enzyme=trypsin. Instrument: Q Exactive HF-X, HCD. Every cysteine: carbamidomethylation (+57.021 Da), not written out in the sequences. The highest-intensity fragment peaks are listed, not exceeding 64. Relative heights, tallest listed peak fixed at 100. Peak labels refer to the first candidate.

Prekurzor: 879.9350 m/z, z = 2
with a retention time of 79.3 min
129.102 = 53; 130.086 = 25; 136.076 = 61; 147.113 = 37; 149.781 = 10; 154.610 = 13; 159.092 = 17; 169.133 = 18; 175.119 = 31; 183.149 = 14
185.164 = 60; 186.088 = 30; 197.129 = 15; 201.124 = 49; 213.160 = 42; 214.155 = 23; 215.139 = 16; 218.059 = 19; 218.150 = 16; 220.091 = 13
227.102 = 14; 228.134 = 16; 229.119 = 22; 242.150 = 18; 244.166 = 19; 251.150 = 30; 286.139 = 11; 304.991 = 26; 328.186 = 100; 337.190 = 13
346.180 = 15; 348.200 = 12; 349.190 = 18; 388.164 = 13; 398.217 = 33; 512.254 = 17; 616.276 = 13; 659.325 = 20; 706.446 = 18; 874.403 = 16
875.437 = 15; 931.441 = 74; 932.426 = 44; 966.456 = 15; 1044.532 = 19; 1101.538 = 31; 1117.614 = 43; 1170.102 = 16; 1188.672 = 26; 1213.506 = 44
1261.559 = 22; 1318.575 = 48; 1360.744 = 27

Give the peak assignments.
129.102 y1-18
130.086 y1-17
136.076 Y immonium
147.113 y1
185.164 a2
201.124 y2-17
213.160 b2
218.059 GC internal
218.150 y2
228.134 GIG internal
229.119 LD internal
286.139 DIG internal
328.186 b3
349.190 y3
388.164 IGCG internal
512.254 y4
659.325 y5
874.403 y8
931.441 y9
1101.538 y11
1261.559 y12
1318.575 y13

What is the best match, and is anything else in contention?
1) VLDIGCGIGGSAFYMAK - confident

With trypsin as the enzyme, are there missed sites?
The peptide contains none.

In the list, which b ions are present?
b2 and b3.

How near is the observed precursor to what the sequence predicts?
The m/z calculates to 879.9313, so the error is +4.2 ppm.

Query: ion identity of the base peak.
The ion at m/z 328.186 is b3, corresponding to the first 3 residues (VLD), charge 1+.